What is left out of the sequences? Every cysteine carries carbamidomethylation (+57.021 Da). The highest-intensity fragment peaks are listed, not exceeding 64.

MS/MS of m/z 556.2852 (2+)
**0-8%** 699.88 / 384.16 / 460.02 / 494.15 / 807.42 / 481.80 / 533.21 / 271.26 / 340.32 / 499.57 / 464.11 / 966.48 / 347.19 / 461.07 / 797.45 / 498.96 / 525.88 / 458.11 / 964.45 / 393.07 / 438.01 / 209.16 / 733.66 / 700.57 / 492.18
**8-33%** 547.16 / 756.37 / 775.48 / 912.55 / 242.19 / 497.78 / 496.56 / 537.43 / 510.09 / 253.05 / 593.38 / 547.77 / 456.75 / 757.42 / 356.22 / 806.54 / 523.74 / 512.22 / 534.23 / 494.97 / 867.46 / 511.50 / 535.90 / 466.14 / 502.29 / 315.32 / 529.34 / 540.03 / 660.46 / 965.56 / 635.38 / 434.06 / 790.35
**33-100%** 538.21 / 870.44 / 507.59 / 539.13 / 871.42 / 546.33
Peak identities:
315.32,y3 +PAK
593.38,y5 +MM[Oxidation]
756.37,y6 +Y
870.44,y7 +N
242.19,b2 +LK
356.22,b3 +N
797.45,b6 +YMM[Oxidation]
965.56,b8 +PA
502.29,b4-NH3
757.42,y6 13C
871.42,y7 13C
966.48,b8 13C
Call: LKNYMM[Oxidation]PAK
Match confidence: toss-up
Could also be: LKNYM[Oxidation]MPAK (toss-up)
Too few site-determining ions to place the modification firmly.
Organism: Homo sapiens; Measured neutral mass: 1110.556 Da

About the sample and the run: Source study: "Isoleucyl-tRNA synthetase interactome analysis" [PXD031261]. Taxon: Homo sapiens. Conditions of this sample: strain: HEK293T; material: cells (anti-Flag affinity purification eluate); treatment: bait: Flag-tagged IARS1 construct; extract: anti-Flag immunoprecipitation, in-gel trypsin digest. The enzyme used for digestion was trypsin. The mass spectrometer used for acquisition was Orbitrap Fusion Lumos. Fragment tolerance: 0.5 m/z.